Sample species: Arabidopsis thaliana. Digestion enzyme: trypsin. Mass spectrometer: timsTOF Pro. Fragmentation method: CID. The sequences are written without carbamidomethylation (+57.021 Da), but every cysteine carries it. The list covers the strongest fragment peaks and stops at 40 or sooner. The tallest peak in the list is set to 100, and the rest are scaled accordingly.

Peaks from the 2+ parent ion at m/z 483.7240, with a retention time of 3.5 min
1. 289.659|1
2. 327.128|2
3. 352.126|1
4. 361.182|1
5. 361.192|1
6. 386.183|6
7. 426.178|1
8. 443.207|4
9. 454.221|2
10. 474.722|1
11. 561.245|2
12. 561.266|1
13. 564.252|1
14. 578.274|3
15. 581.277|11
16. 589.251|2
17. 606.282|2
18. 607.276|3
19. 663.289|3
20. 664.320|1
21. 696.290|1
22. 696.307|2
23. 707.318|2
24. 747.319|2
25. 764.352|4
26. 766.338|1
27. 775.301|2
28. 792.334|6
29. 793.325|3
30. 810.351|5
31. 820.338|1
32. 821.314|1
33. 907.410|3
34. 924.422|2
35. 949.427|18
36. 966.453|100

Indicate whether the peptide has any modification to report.
No, none.

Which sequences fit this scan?
RNDGYGER
Confidence in the match: confident

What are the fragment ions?
| m/z | ion |
|---|---|
| 361.182 | y3 |
| 581.277 | y5 |
| 696.290 | y6 |
| 810.351 | y7 |
| 386.183 | b3 |
| 443.207 | b4 |
| 663.289 | b6 |
| 792.334 | b7 |
| 564.252 | y5-17 |
| 793.325 | y7-17 |
| 426.178 | b4-17 |
| 589.251 | b5-17 |
| 775.301 | b7-17 |
| 474.722 | precursor-18^2 |
| 966.453 | precursor |

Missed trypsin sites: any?
1 missed, following R1.

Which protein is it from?
DNA/RNA-binding protein Alba-like domain-containing protein (AXX17_At3g06940, A0A178V8F0), residues 287 to 294; number of other genes with the same peptide: 4.